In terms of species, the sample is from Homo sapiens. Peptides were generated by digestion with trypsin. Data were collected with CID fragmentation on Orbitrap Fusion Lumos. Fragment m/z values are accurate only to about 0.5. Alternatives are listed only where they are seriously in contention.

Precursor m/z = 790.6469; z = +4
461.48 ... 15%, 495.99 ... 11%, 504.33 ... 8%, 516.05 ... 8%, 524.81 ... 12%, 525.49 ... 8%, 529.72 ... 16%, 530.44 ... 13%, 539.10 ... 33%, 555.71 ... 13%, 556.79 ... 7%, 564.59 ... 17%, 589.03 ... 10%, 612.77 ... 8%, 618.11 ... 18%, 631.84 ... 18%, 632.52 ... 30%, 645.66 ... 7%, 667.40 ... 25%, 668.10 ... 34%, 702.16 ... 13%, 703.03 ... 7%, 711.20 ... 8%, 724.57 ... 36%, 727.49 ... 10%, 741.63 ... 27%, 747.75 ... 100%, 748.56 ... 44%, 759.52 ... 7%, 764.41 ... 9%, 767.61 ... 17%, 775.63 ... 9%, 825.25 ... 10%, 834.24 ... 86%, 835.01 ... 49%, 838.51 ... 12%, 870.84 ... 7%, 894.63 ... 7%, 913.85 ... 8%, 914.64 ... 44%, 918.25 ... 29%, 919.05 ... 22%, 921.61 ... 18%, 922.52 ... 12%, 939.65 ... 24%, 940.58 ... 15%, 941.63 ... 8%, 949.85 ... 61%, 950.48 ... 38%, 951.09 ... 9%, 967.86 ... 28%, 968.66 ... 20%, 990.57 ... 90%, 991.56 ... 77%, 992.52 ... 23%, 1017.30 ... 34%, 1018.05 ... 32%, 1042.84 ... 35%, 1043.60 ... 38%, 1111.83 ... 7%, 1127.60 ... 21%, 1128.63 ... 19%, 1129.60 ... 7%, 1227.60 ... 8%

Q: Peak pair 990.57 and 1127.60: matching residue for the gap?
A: The gap equals 137.03 and corresponds to histidine (H), which has a residue mass of 137.06.

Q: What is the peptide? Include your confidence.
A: {"(+229.16)-DHLTAATHWASMDPAVVHPELNGAAYR": "99%"}

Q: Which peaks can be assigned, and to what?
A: y14++ at 747.75 | y9 at 990.57 | b13++ at 834.24 | y18++ at 949.85 | y19++ at 1042.84 | b17++ at 1017.30 | b8++ at 539.10 | b15++ at 918.25 | b16++ at 967.86 | b10++ at 667.40 | b7 at 939.65 | y10 at 1127.60 | y10 isotope at 1128.63 | b9++ at 631.84 | b7-H2O at 921.61 | b5 at 767.61 | y10++ at 564.59 | b7 isotope at 940.58 | b6 at 838.51 | b7-H2O isotope at 922.52 | y9++ at 495.99 | y7 at 764.41 | b11++ at 711.20 | y17++ at 913.85 | y16++ at 870.84 | b16+++ at 645.66